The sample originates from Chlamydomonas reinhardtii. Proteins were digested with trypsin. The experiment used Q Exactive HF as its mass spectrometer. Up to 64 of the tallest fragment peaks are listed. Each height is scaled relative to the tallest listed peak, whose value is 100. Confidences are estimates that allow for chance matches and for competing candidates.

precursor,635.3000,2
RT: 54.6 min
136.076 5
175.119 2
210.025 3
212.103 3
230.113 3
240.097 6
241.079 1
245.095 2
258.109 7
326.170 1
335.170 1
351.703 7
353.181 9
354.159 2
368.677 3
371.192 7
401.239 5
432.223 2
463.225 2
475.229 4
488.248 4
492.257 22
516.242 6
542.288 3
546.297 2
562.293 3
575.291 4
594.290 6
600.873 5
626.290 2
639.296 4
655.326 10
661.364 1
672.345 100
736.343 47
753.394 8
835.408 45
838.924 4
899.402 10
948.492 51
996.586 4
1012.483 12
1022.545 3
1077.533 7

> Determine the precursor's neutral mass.
Multiplying (m/z − 1.00728) by 2 gives a neutral mass of 1268.585 Da.

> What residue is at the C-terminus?
Arginine, written R.

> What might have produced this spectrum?
QELYPM[Oxidation]PYGR
Certainty: 0.99

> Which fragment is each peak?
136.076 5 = immonium Y
175.119 2 = y1
210.025 3 = ?
212.103 3 = ?
230.113 3 = a2
240.097 6 = b2-H2O
241.079 1 = b2-NH3
245.095 2 = ?
258.109 7 = b2
326.170 1 = ?
335.170 1 = ?
351.703 7 = ?
353.181 9 = b3-H2O
354.159 2 = ?
368.677 3 = y6++
371.192 7 = b3
401.239 5 = ?
432.223 2 = ?
463.225 2 = ?
475.229 4 = y4-NH3
488.248 4 = ?
492.257 22 = y4
516.242 6 = b4-H2O
542.288 3 = ?
546.297 2 = ?
562.293 3 = ?
575.291 4 = y5-CH4SO
594.290 6 = ?
600.873 5 = ?
626.290 2 = p-H2O++
639.296 4 = y5
655.326 10 = ?
661.364 1 = ?
672.345 100 = y6-CH4SO
736.343 47 = y6
753.394 8 = ?
835.408 45 = y7-CH4SO
838.924 4 = ?
899.402 10 = y7
948.492 51 = y8-CH4SO
996.586 4 = ?
1012.483 12 = y8
1022.545 3 = ?
1077.533 7 = y9-CH4SO